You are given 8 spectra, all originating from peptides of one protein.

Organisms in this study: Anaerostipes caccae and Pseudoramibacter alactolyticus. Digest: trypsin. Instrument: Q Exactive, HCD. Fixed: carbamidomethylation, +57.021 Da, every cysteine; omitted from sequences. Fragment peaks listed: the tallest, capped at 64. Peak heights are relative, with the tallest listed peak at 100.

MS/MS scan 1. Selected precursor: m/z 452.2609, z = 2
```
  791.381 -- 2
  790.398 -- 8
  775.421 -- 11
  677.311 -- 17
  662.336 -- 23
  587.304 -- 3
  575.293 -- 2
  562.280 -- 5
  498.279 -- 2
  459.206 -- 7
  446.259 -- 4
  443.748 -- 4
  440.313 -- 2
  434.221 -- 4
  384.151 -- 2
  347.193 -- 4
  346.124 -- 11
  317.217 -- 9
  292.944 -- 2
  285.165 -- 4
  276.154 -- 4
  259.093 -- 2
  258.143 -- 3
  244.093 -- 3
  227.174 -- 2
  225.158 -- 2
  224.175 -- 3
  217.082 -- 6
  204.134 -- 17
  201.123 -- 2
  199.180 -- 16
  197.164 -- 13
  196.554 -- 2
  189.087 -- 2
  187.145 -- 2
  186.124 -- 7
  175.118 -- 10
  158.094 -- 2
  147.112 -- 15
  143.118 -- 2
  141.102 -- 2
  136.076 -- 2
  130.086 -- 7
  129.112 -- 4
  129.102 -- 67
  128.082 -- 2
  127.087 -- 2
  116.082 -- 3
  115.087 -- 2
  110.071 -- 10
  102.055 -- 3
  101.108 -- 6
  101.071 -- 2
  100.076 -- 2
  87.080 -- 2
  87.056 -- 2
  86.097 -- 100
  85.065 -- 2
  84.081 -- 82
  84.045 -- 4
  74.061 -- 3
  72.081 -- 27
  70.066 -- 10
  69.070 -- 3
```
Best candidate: KISEEIGK [very strong, 99%]
Annotated peaks: 84.045 (imm E-H2O), 84.081 (imm K-NH3), 86.097 (imm L/I), 101.108 (a1), 102.055 (imm E), 129.102 (y1-H2O), 130.086 (y1-NH3), 147.112 (y1), 186.124 (y2-H2O), 204.134 (y2), 224.175 (b2-H2O), 225.158 (b2-NH3), 317.217 (y3), 346.124 (internal-SEE), 443.748 (prec-NH3++), 446.259 (y4), 459.206 (internal-ISEE), 575.293 (y5), 587.304 (b5), 662.336 (y6), 775.421 (y7)

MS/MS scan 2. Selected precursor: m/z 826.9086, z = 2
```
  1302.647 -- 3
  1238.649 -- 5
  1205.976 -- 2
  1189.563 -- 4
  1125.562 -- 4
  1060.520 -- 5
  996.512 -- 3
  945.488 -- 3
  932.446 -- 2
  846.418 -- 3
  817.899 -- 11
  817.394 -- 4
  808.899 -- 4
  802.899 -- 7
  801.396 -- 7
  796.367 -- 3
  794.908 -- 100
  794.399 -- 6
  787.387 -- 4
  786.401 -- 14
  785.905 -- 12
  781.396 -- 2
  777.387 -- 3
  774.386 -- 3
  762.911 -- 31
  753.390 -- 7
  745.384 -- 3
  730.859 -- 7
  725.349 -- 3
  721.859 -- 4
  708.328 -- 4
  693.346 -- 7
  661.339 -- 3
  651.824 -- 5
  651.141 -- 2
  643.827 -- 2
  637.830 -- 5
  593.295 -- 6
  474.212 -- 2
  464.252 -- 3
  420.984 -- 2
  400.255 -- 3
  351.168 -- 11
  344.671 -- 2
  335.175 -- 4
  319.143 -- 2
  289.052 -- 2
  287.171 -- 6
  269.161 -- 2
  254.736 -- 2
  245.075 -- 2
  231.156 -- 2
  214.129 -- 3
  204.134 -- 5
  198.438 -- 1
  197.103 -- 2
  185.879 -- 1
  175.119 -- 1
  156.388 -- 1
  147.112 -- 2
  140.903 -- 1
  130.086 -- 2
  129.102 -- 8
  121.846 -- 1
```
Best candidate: GRM[+15.9949]EQAKKDEIM[+15.9949]GK [very strong, 99%]
Annotated peaks: 129.102 (y1-H2O), 130.086 (y1-NH3), 147.112 (y1), 197.103 (b2-NH3), 204.134 (y2), 214.129 (b2), 287.171 (y3-CH4SO), 351.168 (y3), 400.255 (y4-CH4SO), 464.252 (y4), 593.295 (y5), 637.830 (y11-H2O++), 651.824 (b11++), 708.328 (y6), 725.349 (b12++), 794.908 (prec-CH4SO++), 817.394 (b7), 817.899 (prec-H2O++), 945.488 (b8), 1060.520 (b9), 1125.562 (b10-CH4SO), 1189.563 (b10), 1238.649 (b11-CH4SO), 1302.647 (b11)

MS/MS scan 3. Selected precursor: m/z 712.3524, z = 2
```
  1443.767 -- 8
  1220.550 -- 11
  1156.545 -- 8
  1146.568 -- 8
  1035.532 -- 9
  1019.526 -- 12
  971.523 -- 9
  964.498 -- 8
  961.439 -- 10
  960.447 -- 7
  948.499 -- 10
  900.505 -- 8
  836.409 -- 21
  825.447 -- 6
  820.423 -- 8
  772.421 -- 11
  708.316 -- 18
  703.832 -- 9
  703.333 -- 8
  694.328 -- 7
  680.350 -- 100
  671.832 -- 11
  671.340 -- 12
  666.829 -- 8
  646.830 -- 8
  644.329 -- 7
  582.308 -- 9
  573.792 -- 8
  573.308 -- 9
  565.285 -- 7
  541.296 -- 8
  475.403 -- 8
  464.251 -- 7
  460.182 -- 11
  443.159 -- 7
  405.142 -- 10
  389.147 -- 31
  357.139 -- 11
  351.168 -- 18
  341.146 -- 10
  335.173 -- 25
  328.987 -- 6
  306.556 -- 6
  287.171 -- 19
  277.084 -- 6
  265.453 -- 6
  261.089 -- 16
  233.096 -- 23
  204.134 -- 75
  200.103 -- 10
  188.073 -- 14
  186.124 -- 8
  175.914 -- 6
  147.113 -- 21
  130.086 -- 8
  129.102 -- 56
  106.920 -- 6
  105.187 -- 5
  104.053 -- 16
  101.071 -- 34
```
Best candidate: MEQAKKDEIM[+15.9949]GK [very strong, 99%]
Annotated peaks: 101.071 (imm Q), 104.053 (imm M), 129.102 (y1-H2O), 130.086 (y1-NH3), 147.113 (y1), 186.124 (y2-H2O), 200.103 (internal-QA), 204.134 (y2), 233.096 (a2), 261.089 (b2), 287.171 (y3-CH4SO), 351.168 (y3), 389.147 (b3), 443.159 (b4-NH3), 460.182 (b4), 464.251 (y4), 573.308 (y10-H2O++), 573.792 (y10-NH3++), 582.308 (y10++), 646.830 (y11++), 680.350 (prec-CH4SO++), 703.333 (prec-H2O++), 703.832 (prec-NH3++), 708.316 (y6), 772.421 (y7-CH4SO), 836.409 (y7), 900.505 (y8-CH4SO), 960.447 (b8), 964.498 (y8), 1035.532 (y9), 1146.568 (y10-NH3), 1220.550 (b10)

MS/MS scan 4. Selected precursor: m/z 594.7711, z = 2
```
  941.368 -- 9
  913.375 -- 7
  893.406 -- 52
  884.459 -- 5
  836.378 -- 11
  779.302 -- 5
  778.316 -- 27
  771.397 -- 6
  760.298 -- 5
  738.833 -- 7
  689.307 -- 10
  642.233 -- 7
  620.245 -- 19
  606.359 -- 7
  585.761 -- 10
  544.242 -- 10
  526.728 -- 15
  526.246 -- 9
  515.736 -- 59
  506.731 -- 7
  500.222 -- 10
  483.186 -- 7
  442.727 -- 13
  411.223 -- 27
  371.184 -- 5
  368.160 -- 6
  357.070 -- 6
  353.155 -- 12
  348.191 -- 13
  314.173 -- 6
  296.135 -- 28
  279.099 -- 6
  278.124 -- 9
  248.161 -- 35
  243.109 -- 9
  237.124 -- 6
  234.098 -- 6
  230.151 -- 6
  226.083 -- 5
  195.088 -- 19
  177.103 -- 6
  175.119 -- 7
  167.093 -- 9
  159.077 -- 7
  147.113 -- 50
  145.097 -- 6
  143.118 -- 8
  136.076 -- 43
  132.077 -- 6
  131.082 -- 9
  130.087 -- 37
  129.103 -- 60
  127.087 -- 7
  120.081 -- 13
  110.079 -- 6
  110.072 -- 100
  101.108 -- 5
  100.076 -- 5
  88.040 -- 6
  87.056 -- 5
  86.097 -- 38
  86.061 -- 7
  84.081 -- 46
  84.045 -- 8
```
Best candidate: TGHGFYDYTK [very strong, 99%]
Annotated peaks: 84.081 (imm K-NH3), 88.040 (imm D), 101.108 (imm K), 110.072 (imm H), 120.081 (imm F), 129.103 (y1-H2O), 130.087 (y1-NH3), 131.082 (a2), 136.076 (imm Y), 147.113 (y1), 159.077 (b2), 167.093 (internal-GH-CO), 195.088 (internal-GH), 230.151 (y2-H2O), 248.161 (y2), 278.124 (b3-H2O), 279.099 (internal-YD), 296.135 (b3), 353.155 (b4), 368.160 (internal-GFY), 411.223 (y3), 483.186 (internal-GFYD), 500.222 (b5), 506.731 (y8-H2O++), 515.736 (y8++), 526.246 (y4), 544.242 (y9++), 585.761 (prec-H2O++), 689.307 (y5), 760.298 (b7-H2O), 778.316 (b7), 836.378 (y6), 893.406 (y7), 941.368 (b8)

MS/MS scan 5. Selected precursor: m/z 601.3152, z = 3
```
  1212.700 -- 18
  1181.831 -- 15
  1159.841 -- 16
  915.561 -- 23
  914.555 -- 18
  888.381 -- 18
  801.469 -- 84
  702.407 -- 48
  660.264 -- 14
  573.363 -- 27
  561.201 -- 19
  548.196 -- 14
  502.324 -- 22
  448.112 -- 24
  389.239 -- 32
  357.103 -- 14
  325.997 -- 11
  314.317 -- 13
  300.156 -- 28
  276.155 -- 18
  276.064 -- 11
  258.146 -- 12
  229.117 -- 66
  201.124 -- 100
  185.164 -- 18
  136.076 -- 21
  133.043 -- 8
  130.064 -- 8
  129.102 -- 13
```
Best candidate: DLVGDCDLIVEAILEK [very strong, 99%]
Annotated peaks: 129.102 (y1-H2O), 133.043 (imm C(cam)), 201.124 (a2), 229.117 (b2), 258.146 (y2-H2O), 276.064 (internal-DC), 276.155 (y2), 300.156 (internal-VEA), 389.239 (y3), 448.112 (internal-GDCD), 502.324 (y4), 573.363 (y5), 660.264 (b6), 702.407 (y6), 801.469 (y7), 888.381 (b8), 914.555 (y8)

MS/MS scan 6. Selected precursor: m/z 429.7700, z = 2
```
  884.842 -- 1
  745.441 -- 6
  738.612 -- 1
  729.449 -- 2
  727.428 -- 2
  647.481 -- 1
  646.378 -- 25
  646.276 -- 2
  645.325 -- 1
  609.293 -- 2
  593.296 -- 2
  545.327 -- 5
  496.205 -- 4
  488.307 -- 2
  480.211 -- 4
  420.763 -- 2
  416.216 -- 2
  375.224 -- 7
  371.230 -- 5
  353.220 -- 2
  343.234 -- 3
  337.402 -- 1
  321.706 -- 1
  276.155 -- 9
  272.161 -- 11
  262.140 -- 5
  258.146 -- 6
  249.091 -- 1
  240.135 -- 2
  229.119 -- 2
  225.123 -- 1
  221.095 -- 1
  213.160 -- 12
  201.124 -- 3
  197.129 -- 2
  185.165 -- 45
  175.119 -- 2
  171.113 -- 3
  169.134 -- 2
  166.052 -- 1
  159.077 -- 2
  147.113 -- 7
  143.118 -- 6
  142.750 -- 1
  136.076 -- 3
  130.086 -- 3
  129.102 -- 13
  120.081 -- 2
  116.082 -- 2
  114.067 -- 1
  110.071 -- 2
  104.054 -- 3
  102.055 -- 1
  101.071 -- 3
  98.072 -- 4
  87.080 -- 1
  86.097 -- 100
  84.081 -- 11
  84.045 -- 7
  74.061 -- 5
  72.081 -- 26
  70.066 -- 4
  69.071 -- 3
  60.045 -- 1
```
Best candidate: IVTGLVEK [very strong, 99%]
Annotated peaks: 72.081 (imm V), 74.061 (imm T), 84.045 (imm E-H2O), 84.081 (imm K-NH3), 86.097 (imm L/I), 102.055 (imm E), 129.102 (y1-H2O), 130.086 (y1-NH3), 143.118 (internal-GL-CO), 147.113 (y1), 159.077 (internal-TG), 171.113 (internal-GL), 185.165 (a2), 201.124 (internal-VT), 213.160 (b2), 229.119 (internal-VE), 258.146 (y2-H2O), 272.161 (internal-TGL), 276.155 (y2), 343.234 (a4), 353.220 (b4-H2O), 371.230 (b4), 375.224 (y3), 420.763 (prec-H2O++), 488.307 (y4), 545.327 (y5), 646.378 (y6), 727.428 (y7-H2O), 745.441 (y7)

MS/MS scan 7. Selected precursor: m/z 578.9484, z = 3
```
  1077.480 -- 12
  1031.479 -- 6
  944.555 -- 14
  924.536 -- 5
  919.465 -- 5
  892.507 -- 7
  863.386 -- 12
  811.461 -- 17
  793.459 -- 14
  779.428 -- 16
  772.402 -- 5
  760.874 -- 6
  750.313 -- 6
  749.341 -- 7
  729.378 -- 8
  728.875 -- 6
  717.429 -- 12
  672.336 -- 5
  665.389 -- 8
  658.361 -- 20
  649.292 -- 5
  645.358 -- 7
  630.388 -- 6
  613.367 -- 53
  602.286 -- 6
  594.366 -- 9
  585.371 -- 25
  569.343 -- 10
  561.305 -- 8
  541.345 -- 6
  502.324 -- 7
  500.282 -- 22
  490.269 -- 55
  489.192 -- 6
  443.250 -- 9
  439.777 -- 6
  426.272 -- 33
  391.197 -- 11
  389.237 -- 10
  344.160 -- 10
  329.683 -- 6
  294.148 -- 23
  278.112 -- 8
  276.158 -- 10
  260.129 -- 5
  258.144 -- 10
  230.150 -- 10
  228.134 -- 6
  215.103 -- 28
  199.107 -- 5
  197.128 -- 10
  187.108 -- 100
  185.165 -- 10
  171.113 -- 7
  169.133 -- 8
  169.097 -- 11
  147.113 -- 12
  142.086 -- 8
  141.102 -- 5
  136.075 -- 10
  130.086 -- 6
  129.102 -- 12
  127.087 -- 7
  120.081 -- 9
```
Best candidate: DVIGM[+15.9949]HFFNPAPVM[+15.9949]K [very strong, 99%]
Annotated peaks: 120.081 (imm F), 129.102 (y1-H2O), 130.086 (y1-NH3), 147.113 (y1), 187.108 (a2), 215.103 (b2), 230.150 (y2-CH4SO), 294.148 (y2), 329.683 (y6++), 426.272 (y4-CH4SO), 489.192 (internal-GM[+15.9949]HF), 490.269 (y4), 561.305 (y5), 658.361 (y6), 728.875 (y13-CH4SO++), 729.378 (y13-CH4SO++ isotope), 760.874 (y13++), 772.402 (y7), 919.465 (y8), 1077.480 (b9)

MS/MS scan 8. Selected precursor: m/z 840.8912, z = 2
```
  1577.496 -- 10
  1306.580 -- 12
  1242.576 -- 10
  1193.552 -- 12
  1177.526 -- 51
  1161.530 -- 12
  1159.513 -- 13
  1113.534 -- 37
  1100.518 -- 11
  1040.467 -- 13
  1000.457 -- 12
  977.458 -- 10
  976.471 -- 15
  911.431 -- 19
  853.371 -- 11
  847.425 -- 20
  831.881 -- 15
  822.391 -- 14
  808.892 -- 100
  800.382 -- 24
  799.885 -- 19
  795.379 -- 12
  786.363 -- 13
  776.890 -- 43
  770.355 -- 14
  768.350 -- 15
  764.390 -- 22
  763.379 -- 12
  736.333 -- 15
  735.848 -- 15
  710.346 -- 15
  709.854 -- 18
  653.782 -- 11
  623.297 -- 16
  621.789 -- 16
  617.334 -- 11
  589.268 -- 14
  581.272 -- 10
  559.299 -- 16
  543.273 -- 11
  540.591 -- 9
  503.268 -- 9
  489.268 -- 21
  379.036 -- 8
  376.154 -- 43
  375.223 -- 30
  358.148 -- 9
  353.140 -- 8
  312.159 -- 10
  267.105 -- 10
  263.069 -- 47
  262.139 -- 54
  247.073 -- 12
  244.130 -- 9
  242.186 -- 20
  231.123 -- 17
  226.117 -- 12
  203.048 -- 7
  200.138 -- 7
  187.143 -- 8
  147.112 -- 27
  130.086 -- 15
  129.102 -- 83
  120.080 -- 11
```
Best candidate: M[+15.9949]DLKHEM[+15.9949]FQNLDK [very strong, 99%]
Annotated peaks: 120.080 (imm F), 129.102 (y1-H2O), 130.086 (y1-NH3), 147.112 (y1), 242.186 (internal-LK), 244.130 (y2-H2O), 262.139 (y2), 263.069 (b2), 358.148 (b3-H2O), 375.223 (y3), 376.154 (b3), 489.268 (y4), 589.268 (y9++), 617.334 (y5), 623.297 (b5-H2O), 653.782 (b10++), 709.854 (y11++), 764.390 (y6), 770.355 (b6), 808.892 (prec-CH4SO++), 831.881 (prec-H2O++), 847.425 (y7-CH4SO), 911.431 (y7), 976.471 (y8-CH4SO), 1000.457 (b8-CH4SO), 1040.467 (y8), 1113.534 (y9-CH4SO), 1159.513 (y9-H2O), 1177.526 (y9), 1306.580 (b10)

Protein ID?
3-hydroxybutyryl-CoA dehydrogenase (HMP0721_1665, E6MHW0, Pseudoramibacter alactolyticus).

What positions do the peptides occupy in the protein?
GRMEQAKKDEIMGK (55-68), MEQAKKDEIMGK (57-68), IVTGLVEK (69-76), DLVGDCDLIVEAILEK (77-92), MDLKHEMFQNLDK (93-105), DVIGMHFFNPAPVMK (132-146), KISEEIGK (166-173), TGHGFYDYTK (272-281).

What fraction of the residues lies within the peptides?
84/281 residues (30%).